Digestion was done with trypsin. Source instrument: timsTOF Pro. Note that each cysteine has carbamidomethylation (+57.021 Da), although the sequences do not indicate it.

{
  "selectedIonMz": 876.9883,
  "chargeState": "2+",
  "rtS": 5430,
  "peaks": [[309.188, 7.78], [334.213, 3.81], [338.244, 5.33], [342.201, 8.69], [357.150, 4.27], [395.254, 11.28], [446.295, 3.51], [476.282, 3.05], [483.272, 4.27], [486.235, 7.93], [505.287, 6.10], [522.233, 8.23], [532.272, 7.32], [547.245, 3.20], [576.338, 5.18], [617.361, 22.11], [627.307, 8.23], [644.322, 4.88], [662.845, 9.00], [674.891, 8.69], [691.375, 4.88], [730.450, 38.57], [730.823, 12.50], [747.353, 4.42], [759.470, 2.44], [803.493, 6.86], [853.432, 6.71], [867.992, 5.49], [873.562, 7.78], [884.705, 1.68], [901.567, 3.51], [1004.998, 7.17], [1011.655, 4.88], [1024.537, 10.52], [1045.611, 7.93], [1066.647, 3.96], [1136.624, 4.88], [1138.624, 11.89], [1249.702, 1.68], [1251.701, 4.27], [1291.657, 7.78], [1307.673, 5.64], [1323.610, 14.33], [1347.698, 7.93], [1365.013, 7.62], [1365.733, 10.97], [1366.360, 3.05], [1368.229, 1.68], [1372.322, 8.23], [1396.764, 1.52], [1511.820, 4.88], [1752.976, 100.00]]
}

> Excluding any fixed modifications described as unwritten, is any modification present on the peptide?
No modification to report.

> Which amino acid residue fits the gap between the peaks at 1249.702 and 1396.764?
Delta = 147.062; match: phenylalanine (F) (residue mass 147.068).

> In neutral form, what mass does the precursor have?
First m/z − 1.00728, then × 2: 1751.962 Da.

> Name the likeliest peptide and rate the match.
IKDFLLAVYDEISVK [almost certain, 99%]

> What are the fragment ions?
m/z 446.295: y4
m/z 853.432: y7
m/z 1136.624: y10
m/z 1249.702: y11
m/z 1396.764: y12
m/z 1511.820: y13
m/z 617.361: b5
m/z 730.450: b6
m/z 1307.673: b11
m/z 1045.611: b9-H2O
m/z 867.992: precursor-H2O++
m/z 1752.976: precursor

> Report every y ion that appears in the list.
y4, y7, y10, y11, y12 and y13.